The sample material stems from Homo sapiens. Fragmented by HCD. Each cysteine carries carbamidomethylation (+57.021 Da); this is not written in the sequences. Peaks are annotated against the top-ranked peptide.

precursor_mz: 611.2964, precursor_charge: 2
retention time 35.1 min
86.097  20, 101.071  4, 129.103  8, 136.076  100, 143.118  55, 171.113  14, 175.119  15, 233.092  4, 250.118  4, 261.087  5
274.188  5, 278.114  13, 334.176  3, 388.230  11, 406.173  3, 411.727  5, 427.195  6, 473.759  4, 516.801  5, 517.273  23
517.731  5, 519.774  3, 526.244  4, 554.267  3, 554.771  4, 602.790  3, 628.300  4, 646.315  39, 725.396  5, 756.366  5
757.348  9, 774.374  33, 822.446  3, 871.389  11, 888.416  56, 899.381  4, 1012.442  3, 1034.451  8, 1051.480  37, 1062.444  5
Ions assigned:
175.119  y1+ +R
274.188  y2+ +V
388.230  y3+ +N
517.273  y4+ +E
646.315  y5+ +E
774.374  y6+ +Q
888.416  y7+ +N
1051.480  y8+ +Y
526.244  y8++
171.113  b2+ +GI
334.176  b3+ +Y
628.300  y5-H2O+
756.366  y6-H2O+
757.348  y6-NH3+
871.389  y7-NH3+
1034.451  y8-NH3+
517.731  y8-NH3++
143.118  a2+
250.118  internal YN-CO
278.114  internal YN
406.173  internal YNQ
86.097  imm. L/I
101.071  imm. Q
136.076  imm. Y
Best match: GIYNQEENVR
Est. probability: 99%
PTMs: none | Elemental formula: C51H80N16O19 | Error: -0.3 ppm | Share of listed intensity explained: 87% | Measured neutral mass: 1220.578 Da